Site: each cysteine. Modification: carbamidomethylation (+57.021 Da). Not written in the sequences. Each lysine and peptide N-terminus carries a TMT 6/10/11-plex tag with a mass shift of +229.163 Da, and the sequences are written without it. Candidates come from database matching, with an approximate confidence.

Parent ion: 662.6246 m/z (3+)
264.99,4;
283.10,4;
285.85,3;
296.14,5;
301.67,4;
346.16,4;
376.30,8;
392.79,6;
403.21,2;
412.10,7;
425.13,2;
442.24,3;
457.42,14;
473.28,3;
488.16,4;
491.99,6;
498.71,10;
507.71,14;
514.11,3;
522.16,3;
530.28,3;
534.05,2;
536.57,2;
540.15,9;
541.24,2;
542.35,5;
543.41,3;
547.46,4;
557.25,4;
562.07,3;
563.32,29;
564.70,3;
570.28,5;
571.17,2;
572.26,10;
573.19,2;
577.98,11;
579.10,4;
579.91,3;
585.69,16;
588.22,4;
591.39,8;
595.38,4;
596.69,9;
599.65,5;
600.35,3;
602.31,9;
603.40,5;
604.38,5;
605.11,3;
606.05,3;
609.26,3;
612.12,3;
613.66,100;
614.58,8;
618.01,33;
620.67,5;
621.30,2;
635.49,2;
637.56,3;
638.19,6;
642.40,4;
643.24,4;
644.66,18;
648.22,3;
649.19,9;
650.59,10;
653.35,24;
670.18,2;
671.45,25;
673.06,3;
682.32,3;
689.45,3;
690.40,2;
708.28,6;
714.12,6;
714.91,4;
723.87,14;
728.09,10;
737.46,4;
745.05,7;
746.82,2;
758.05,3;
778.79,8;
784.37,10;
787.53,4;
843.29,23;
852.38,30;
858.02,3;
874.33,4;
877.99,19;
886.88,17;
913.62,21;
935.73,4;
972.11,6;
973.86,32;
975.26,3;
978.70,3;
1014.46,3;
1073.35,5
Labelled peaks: 591.39 (y5), 648.22 (y6), 1073.35 (y9), 542.35 (b3), 671.45 (b4), 784.37 (b5), 913.62 (b6), 457.42 (b6++), 653.35 (b4-H2O), 498.71 (b7-H3PO4++), 563.32 (b8-H3PO4++), 843.29 (b13-H3PO4++), 886.88 (b14-H3PO4++)
Best match: QLAELET[Phospho]EDGMQESP
Confidence: 0.50
Competing matches: QLAELETEDGMQES[Phospho]P, 0.40
Measured neutral mass: 1984.852 Da

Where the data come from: Source species: Homo sapiens. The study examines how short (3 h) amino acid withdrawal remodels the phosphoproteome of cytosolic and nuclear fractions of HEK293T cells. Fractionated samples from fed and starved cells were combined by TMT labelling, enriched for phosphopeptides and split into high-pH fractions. Nuclear/cytosolic fractionation; LysC/trypsin digestion, TMT labelling and pooling, Fe-NTA phosphopeptide enrichment, high-pH reversed-phase fractionation (6 fractions); nanoLC on Accucore150 C18, Orbitrap Fusion Lumos, SPS-MS3 TMT. Conditions of this sample: strain: HEK293T; material: cells; extract: phosphopeptide enrichment (Fe-NTA); fraction: 2. Digestion enzyme: trypsin. Data were collected with CID fragmentation on Orbitrap Fusion Lumos. Fragment m/z values are accurate only to about 0.5.